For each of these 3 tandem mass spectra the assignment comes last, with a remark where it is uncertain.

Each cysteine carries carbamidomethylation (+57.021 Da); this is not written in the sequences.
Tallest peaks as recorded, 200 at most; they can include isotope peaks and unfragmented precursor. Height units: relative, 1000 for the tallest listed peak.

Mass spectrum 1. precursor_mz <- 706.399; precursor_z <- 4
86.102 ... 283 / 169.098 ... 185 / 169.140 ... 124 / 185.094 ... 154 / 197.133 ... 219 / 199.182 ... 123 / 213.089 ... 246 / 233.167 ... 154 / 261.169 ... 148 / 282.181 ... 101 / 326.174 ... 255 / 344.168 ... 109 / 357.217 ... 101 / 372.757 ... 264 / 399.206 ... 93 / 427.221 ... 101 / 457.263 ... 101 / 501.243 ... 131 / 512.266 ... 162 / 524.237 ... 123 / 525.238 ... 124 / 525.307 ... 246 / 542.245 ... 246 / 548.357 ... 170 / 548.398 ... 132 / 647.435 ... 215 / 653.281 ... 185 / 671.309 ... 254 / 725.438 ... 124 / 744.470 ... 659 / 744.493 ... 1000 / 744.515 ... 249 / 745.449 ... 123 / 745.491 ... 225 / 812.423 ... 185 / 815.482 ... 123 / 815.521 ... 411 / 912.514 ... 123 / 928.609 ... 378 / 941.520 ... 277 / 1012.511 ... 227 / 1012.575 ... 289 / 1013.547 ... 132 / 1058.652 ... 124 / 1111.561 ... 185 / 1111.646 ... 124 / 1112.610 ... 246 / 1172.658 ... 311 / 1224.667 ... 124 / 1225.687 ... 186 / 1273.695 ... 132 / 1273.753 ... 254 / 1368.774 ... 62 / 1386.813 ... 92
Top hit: KDPALLSSEAVLPDLTDELAPVFLLR
How sure: 90%
Calculated mass: 2821.5477 Da
Measured neutral mass: 2821.567 Da
Stretches of unproven order: K1-L5, L6-E9, V11-L12, P13-D14, D17-E18, F23-R26
Fragment matches:
- 282.181: internal-PAL
- 427.221: internal-PDLT
- 525.307: b5
- 542.245: internal-PDLTD
- 548.357: y4
- 647.435: y5
- 744.470: y6
- 815.521: y7
- 928.609: y8
- 941.520: y17^2
- 1012.511: b10
- 1172.658: y10
- 1224.667: b12
- 1273.695: y11
- 1368.774: y12-18
- 1386.813: y12

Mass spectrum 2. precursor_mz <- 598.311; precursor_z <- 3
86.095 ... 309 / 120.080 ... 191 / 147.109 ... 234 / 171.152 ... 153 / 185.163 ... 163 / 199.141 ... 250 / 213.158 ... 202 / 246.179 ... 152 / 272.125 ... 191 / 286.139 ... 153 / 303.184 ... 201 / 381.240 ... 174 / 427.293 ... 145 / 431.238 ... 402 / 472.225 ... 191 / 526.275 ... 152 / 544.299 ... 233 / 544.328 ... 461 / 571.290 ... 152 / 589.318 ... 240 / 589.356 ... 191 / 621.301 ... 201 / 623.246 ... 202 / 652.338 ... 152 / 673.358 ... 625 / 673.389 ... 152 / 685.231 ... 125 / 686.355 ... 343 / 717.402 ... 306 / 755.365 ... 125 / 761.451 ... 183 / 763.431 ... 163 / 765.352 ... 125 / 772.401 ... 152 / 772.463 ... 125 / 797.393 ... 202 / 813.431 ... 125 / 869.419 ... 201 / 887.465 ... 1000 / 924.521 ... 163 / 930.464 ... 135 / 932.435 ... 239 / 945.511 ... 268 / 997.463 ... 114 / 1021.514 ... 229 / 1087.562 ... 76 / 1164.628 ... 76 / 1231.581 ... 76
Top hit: VVSIYGSSIDVELQQR
How sure: 90%
Calculated mass: 1791.9367 Da
Measured neutral mass: 1791.911 Da
Stretches of unproven order: S3-S7, S8-I9, Q14-R16
Fragment matches:
- 86.095: immonium L/I
- 171.152: a2
- 199.141: b2
- 431.238: y3
- 544.299: y9^2
- 544.328: y4
- 673.358: y5
- 887.465: y7
- 1021.514: b10
- 1087.562: y9

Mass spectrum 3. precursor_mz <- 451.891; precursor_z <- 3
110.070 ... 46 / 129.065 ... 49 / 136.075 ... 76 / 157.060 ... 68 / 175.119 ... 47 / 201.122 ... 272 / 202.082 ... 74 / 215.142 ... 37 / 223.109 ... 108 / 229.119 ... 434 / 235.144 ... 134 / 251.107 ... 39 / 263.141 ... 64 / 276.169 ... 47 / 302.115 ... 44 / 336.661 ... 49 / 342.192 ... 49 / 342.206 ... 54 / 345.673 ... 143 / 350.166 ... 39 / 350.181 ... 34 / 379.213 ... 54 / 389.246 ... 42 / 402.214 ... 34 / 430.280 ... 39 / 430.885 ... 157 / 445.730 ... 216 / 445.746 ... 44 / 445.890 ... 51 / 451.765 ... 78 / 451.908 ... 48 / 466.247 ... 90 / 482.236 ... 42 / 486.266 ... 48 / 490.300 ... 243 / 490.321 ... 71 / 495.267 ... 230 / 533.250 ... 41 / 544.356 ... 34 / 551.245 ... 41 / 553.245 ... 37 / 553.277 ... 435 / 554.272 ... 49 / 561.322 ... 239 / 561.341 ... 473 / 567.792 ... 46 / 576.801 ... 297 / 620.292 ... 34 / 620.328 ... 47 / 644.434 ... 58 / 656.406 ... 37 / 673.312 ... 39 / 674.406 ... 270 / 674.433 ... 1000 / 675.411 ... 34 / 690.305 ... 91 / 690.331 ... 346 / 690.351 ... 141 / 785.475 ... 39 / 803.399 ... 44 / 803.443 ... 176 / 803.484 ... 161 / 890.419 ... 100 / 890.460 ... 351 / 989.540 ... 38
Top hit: QLITVTM[+15.9949]SSDSR
How sure: 30%
Other contenders: none of these, probability 70%
Measured neutral mass: 1352.651 Da
Fragment matches:
- 175.119: y1
- 445.890: precursor-18^3
- 551.245: y5
- 656.406: b6
- 803.443: b7
- 890.460: b8

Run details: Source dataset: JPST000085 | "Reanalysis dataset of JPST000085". The sample was sourced from Homo sapiens. Deep single-shot proteome profiling of a human induced pluripotent stem cell line using a two-meter monolithic silica C18 capillary column without prefractionation. There are no experimental groups; runs appear to be repeated analyses of three samples. Protein digestion was performed with trypsin. The instrument was TripleTOF 5600.